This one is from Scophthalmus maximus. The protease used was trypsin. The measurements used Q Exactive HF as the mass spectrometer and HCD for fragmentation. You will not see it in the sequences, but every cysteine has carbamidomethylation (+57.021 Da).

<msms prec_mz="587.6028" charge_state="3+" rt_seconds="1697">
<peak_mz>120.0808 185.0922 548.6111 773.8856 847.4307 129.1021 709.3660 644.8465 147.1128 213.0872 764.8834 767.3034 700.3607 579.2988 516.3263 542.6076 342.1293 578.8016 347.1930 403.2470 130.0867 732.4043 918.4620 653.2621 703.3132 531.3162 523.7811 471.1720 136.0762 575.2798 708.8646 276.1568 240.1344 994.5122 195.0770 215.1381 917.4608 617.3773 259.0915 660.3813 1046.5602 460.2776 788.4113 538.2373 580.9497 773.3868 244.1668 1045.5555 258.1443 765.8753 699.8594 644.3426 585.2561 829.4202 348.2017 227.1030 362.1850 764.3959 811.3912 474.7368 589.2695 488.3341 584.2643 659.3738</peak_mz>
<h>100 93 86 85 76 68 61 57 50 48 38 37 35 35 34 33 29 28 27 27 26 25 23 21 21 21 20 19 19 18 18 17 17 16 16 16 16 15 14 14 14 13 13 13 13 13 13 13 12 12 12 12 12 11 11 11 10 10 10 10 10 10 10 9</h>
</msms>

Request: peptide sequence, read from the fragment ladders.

The precursor has m/z 587.6028 and charge 3+, which gives a neutral mass of 1759.787 Da.

The y-ion series, read from the C-terminus, with a start of 19.018 (water plus a proton):
y1 147.1128: +128.0950 = K
y2 244.1668: +97.0540 = P
y4 538.2373: +294.0705 = possibly M(+15.99) + M(+15.99)
y5 653.2621: +115.0248 = D
y6 767.3034: +114.0413 = N
Remainder from the last y ion to MH+: 993.49 = an unassigned stretch

Beginning at a proton (1.007), read the b ions from the N-terminus:
b ion 403.2470: +402.2397 = an unassigned stretch
b ion 516.3263: +113.0793 = L/I
b ion 617.3773: +101.0510 = T
b ion 732.4043: +115.0270 = D
b ion 847.4307: +115.0264 = D
b ion 994.5122: +147.0815 = F

Combined: [gap 402.2397]LTDDFND[gap 294.0705]PK. These steps give only the mass of each gap. Any L could be I.

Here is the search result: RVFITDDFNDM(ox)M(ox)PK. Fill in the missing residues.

Gap 402.2397 -> RVF (402.238)
Gap 294.0705 -> M(ox)M(ox) (294.071)
Total: 1759.791 Da calculated, 1759.787 Da from the precursor.

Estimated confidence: firm
Explained peaks: 147.1128 [y1], 244.1668 [y2], 538.2373 [y4], 653.2621 [y5], 767.3034 [y6], 403.2470 [b3], 516.3263 [b4], 617.3773 [b5], 732.4043 [b6], 847.4307 [b7], 994.5122 [b8], 129.1021 [y1-H2O], 130.0867 [y1-NH3], 589.2695 [y5-CH4SO], 703.3132 [y6-CH4SO], 120.0808 [b2-NH3++], 829.4202 [b7-H2O], 488.3341 [a4]
Probable co-eluting peptide: DPEEIEKEEQALAEK [z=3] - 213.0872 [b2], 276.1568 [y2], 342.1293 [b3], 347.1930 [y3], 460.2776 [y4], 471.1720 [b4], 531.3162 [y5], 659.3738 [y6], 788.4113 [y7], 917.4608 [y8], 1045.5555 [y9]